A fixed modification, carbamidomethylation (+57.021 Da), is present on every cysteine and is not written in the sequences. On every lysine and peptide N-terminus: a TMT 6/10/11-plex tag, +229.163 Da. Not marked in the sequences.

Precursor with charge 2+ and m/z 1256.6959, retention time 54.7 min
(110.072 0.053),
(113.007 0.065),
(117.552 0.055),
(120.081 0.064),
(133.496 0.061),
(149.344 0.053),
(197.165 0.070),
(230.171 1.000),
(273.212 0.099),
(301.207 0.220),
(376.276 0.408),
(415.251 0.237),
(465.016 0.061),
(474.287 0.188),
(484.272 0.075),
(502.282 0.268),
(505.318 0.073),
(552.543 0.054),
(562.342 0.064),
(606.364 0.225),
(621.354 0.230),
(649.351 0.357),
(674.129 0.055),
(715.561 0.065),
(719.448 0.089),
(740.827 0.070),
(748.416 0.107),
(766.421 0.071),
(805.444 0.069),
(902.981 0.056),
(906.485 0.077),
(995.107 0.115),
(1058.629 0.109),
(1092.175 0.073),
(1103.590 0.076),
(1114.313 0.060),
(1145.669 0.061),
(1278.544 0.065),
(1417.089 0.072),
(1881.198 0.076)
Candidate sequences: {"ANSFVGTAQYVSPELLTEK": "99%"}
Formula: C108[13C]8H184N24[15N]2O35
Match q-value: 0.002
Measured neutral mass: 2511.377 Da
Identified fragments:
- y1, 376.28
- y2, 505.32
- y3, 606.36
- y4, 719.45
- y7, 1058.63
- y8, 1145.67
- b1, 301.21
- b2, 415.25
- b3, 502.28
- b4, 649.35
- b5, 748.42
- b6, 805.44
- b7, 906.49
- b3-18, 484.27
- a1, 273.21
- a3, 474.29
- a4, 621.35
- F immonium, 120.08
- whole tag, 230.17

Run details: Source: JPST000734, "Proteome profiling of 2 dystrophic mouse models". Biological source: Mus musculus. Sample details: strain: C57BL/6 background; material: tibialis anterior muscle; health: mixed: healthy and Duchenne muscular dystrophy models; time: 80 weeks of age; multiplexed genotypes: wild type, mdx, mdx52 (3 mice each); fraction: IEF fraction 58. The peptides result from digestion with trypsin. These are HCD spectra acquired on Q Exactive.